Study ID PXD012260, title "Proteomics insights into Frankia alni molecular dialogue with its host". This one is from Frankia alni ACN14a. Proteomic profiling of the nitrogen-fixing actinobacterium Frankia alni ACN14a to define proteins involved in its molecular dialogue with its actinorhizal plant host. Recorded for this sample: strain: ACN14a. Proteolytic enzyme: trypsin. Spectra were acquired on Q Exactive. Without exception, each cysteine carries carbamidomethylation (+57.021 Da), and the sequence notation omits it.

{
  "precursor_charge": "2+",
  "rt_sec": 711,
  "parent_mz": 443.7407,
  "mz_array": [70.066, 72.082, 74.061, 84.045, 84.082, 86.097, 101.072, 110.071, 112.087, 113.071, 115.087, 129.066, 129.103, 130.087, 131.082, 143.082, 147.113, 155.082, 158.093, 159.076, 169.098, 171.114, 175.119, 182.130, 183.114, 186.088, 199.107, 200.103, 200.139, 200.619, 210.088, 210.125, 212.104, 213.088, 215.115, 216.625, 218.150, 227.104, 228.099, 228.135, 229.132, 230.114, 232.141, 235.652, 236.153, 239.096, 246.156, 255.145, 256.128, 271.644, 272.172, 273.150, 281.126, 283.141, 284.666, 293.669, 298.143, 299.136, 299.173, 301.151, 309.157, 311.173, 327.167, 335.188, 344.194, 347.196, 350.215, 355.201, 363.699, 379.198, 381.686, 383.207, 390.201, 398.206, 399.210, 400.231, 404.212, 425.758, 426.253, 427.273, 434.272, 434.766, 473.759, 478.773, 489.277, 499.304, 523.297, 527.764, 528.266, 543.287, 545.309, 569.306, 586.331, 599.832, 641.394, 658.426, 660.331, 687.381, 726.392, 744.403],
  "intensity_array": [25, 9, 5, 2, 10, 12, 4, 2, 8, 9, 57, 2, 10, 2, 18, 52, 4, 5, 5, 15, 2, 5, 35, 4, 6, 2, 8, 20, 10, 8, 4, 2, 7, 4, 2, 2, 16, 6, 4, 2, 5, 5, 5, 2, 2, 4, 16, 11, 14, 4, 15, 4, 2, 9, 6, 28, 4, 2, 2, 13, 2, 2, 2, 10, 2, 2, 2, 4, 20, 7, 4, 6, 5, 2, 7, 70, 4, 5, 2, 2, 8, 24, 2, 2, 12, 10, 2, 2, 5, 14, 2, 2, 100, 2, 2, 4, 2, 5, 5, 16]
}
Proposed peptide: AAGTSVPAGR
Chance of being right: 65%
Competing matches: AAGTPGTVGR (prob. 25%)
More than one sequence is compatible with the scan.
Measured neutral mass: 885.467 Da
Explained peaks (first sequence): 70.066 imm P; 72.082 imm V; 74.061 imm T; 101.072 int AG-CO; 112.087 imm R-NH3; 115.087 a2; 129.066 int AG; 131.082 int GT-CO; 143.082 b2; 158.093 y1-NH3; 159.076 int GT; 169.098 int PA; 175.119 y1; 200.103 b3; 212.104 int AGT-H2O; 215.115 y2-NH3; 230.114 int AGT; 232.141 y2; 283.141 b4-H2O; 284.666 y6-H2O^2; 293.669 y6^2; 301.151 b4; 335.188 y7-H2O^2; 344.194 y7^2; 355.201 int SVPA; 363.699 y8-H2O^2; 383.207 y4-NH3; 400.231 y4; 499.304 y5; 569.306 y6-NH3; 586.331 y6; 687.381 y7; 726.392 y8-H2O; 744.403 y8